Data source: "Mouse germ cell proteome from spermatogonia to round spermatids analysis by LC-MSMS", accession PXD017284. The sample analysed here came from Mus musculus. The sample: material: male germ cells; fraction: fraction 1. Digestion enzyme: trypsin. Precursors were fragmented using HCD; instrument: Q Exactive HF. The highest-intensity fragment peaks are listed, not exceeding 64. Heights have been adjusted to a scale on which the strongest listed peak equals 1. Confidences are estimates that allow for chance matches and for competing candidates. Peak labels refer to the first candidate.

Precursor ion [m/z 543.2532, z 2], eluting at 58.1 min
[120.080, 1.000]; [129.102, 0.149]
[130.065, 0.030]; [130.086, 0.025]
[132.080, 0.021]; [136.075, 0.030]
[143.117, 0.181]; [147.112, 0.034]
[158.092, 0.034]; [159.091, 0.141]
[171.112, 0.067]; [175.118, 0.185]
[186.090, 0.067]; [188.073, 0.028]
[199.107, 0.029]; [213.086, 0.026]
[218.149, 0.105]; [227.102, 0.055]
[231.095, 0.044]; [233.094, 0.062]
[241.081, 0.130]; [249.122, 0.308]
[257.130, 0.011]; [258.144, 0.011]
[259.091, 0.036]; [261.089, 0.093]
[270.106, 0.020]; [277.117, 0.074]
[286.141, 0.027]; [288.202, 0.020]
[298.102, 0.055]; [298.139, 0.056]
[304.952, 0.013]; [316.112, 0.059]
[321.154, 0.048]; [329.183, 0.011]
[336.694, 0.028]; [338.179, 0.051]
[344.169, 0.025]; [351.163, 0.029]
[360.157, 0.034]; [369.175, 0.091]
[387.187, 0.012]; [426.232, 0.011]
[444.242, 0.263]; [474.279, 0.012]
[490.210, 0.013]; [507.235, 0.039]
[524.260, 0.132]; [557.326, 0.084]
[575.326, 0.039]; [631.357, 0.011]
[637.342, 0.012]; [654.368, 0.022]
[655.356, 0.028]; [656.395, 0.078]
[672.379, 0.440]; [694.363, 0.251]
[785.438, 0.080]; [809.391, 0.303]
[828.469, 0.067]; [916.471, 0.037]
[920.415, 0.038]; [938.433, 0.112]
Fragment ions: 175.118 y1, 338.179 y2, 524.260 y3, 637.342 y4, 694.363 y5, 809.391 y6, 938.433 y7, 277.117 b2, 158.092 y1-NH3, 321.154 y2-NH3, 507.235 y3-NH3, 920.415 y7-H2O, 249.122 a2, 143.117 int GI-CO, 171.112 int GI, 286.141 int DGI, 120.080 immonium F, 136.075 immonium Y, 159.091 immonium W
Proposed sequence: FEDGIWYR
Assignment confidence: near certain
Other candidates: none found
Modifications: none
Error: -5.5 ppm
From protein: RING finger protein 17 (Rnf17, Q99MV7)
Protein positions: 762-769
Organism: Mus musculus
Order taken from the database: none
Probable second peptide in the scan: EEGVPTLWR (2+, m/z 543.78): 259.091 b2, 316.112 b3, 474.279 y3, 575.326 y4, 672.379 y5, 828.469 y7